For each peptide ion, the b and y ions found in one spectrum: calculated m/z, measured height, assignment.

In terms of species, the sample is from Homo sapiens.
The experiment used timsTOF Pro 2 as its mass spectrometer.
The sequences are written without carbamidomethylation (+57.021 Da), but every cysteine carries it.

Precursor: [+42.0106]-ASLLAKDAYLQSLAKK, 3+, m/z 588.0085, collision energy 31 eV
- 275.208 : 64 y2+
- 314.171 : 25 b3+
- 346.245 : 54 y3+
- 394.255 : 28 y7++
- 427.255 : 32 b4+
- 459.329 : 31 y4+
- 498.292 : 45 b5+
- 546.361 : 97 y5+
- 568.819 : 59 y10++
- 632.867 : 12 y11++
- 668.385 : 53 y12++
- 674.420 : 63 y6+
- 724.927 : 100 y13++
- 741.414 : 11 b7+
- 781.469 : 72 y14++
- 787.504 : 26 y7+
- 812.451 : 62 b8+
- 950.567 : 37 y8+
- 975.515 : 12 b9+
- 1021.604 : 10 y9+
- 1136.631 : 10 y10+
- 1335.763 : 43 y12+

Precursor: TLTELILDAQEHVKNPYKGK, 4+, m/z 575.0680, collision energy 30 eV
- 215.139 : 93 b2+
- 316.187 : 34 b3+
- 445.229 : 19 b4+
- 467.279 : 61 y8++
- 495.293 : 83 y4+
- 558.313 : 56 b5+
- 592.345 : 100 y5+
- 664.359 : 53 y11++
- 699.878 : 42 y12++
- 813.934 : 73 y14++
- 834.483 : 17 y7+
- 870.476 : 17 y15++
- 970.546 : 92 b9+
- 1070.611 : 19 y9+
- 1513.776 : 17 y13+

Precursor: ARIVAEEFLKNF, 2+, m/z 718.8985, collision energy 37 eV
- 280.129 : 13 y2+
- 341.230 : 46 b3+
- 408.224 : 56 y3+
- 440.298 : 11 b4+
- 521.308 : 47 y4+
- 640.378 : 63 b6+
- 668.377 : 28 y5+
- 769.420 : 23 b7+
- 916.489 : 44 b8+
- 1029.573 : 100 b9+
- 1157.668 : 46 b10+

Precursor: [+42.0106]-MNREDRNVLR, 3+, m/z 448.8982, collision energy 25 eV
- 251.161 : 41 y4++
- 288.203 : 13 y2+
- 329.211 : 98 y5++
- 386.725 : 100 y6++
- 387.271 : 59 y3+
- 422.690 : 74 b6++
- 444.202 : 11 b3+
- 479.712 : 63 b7++
- 501.314 : 68 y4+
- 529.246 : 63 b8++
- 573.245 : 62 b4+
- 585.788 : 56 b9++
- 657.415 : 37 y5+
- 688.272 : 12 b5+

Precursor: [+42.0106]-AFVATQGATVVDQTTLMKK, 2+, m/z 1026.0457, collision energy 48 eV
- 261.123 : 93 b2+
- 360.192 : 100 b3+
- 406.248 : 26 y3+
- 431.229 : 75 b4+
- 532.277 : 80 b5+
- 620.380 : 66 y5+
- 717.357 : 12 b7+
- 721.428 : 15 y6+
- 788.394 : 46 b8+
- 849.486 : 55 y7+
- 1063.582 : 49 y9+
- 1162.650 : 29 y10+
- 1263.698 : 19 y11+
- 1334.735 : 11 y12+
- 1391.756 : 43 y13+
- 1519.815 : 31 y14+
- 1620.863 : 49 y15+

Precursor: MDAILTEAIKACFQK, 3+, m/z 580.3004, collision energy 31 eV
- 318.112 : 62 b3+
- 483.266 : 58 y8++
- 547.787 : 53 y9++
- 598.311 : 55 y10++
- 645.328 : 15 b6+
- 653.308 : 36 y5+
- 654.853 : 100 y11++
- 746.913 : 59 y13++
- 774.370 : 27 b7+
- 781.403 : 81 y6+
- 958.491 : 32 b9+
- 965.524 : 34 y8+
- 1094.566 : 14 y9+
- 1195.614 : 28 y10+
- 1308.698 : 31 y11+

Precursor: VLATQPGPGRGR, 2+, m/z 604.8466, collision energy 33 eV
- 385.245 : 100 b4+
- 542.316 : 36 y5+
- 599.337 : 67 y6+
- 696.390 : 84 y7+
- 925.496 : 74 y9+
- 977.553 : 40 b10+
- 996.533 : 17 y10+

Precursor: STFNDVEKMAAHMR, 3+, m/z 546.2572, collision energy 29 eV
- 306.159 : 31 y2+
- 422.718 : 66 y7++
- 443.218 : 85 y3+
- 514.255 : 21 y4+
- 536.773 : 26 y9++
- 585.293 : 100 y5+
- 594.287 : 38 y10++
- 651.308 : 68 y11++
- 664.294 : 19 b6+
- 716.333 : 20 y6+
- 724.842 : 19 y12++
- 844.428 : 8 y7+
- 973.471 : 35 y8+
- 1072.539 : 27 y9+
- 1187.566 : 27 y10+

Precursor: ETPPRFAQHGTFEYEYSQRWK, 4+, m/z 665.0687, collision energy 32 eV
- 352.696 : 68 y5++
- 434.227 : 82 y6++
- 489.293 : 15 y3+
- 498.749 : 61 y7++
- 532.767 : 18 b9++
- 561.278 : 55 b10++
- 617.352 : 62 y4+
- 644.801 : 31 y9++
- 685.336 : 38 b12++
- 704.384 : 66 y5+
- 749.857 : 35 b13++
- 797.370 : 35 y12++
- 867.447 : 93 y6+
- 895.910 : 15 b15++
- 927.468 : 14 b8+
- 996.490 : 100 y7+
- 1159.553 : 35 y8+
- 1288.596 : 45 y9+
- 1435.664 : 42 y10+

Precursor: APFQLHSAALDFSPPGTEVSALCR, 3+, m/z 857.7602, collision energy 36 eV
- 353.189 : 2 y6++
- 426.722 : 6 b8++
- 444.224 : 9 b4+
- 462.240 : 8 b9++
- 518.782 : 10 b10++
- 519.271 : 4 y4+
- 545.271 : 2 y10++
- 576.296 : 14 b11++
- 593.798 : 100 y11++
- 606.303 : 12 y5+
- 637.314 : 7 y12++
- 649.830 : 10 b12++
- 693.346 : 11 b13++
- 694.367 : 5 b6+
- 705.371 : 9 y6+
- 710.848 : 11 y13++
- 741.872 : 4 b14++
- 834.414 : 9 y7+
- 860.422 : 6 y16++
- 923.473 : 2 b9+
- 983.489 : 8 b19++
- 992.483 : 7 y9+
- 1036.557 : 2 b10+
- 1089.536 : 16 y10+
- 1151.584 : 9 b11+
- 1186.589 : 11 y11+
- 1273.620 : 6 y12+
- 1298.653 : 7 b12+
- 1385.685 : 10 b13+
- 1420.689 : 2 y13+
- 1535.716 : 5 y14+

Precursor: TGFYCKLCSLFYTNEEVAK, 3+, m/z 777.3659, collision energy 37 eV
- 306.145 : 74 b3+
- 345.177 : 14 y6++
- 435.713 : 100 b7++
- 446.261 : 85 y4+
- 477.232 : 17 y8++
- 515.728 : 14 b8++
- 550.767 : 14 y9++
- 559.244 : 17 b9++
- 575.304 : 28 y5+
- 615.786 : 42 b10++
- 629.239 : 28 b5+
- 689.320 : 14 b11++
- 689.346 : 54 y6+
- 790.394 : 65 y7+
- 870.418 : 36 b7+
- 931.445 : 76 y15++
- 953.457 : 76 y8+
- 1030.448 : 33 b8+
- 1100.526 : 32 y9+
- 1117.480 : 14 b9+
- 1213.610 : 82 y10+
- 1230.565 : 54 b10+
- 1300.642 : 35 y11+

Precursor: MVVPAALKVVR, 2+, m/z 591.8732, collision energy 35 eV
- 231.116 : 32 b2+
- 274.187 : 14 y2+
- 330.185 : 6 b3+
- 373.256 : 11 y3+
- 501.351 : 39 y4+
- 569.312 : 3 b6+
- 614.435 : 36 y5+
- 685.472 : 23 y6+
- 756.509 : 38 y7+
- 853.562 : 100 y8+
- 952.630 : 31 y9+
- 1051.699 : 16 y10+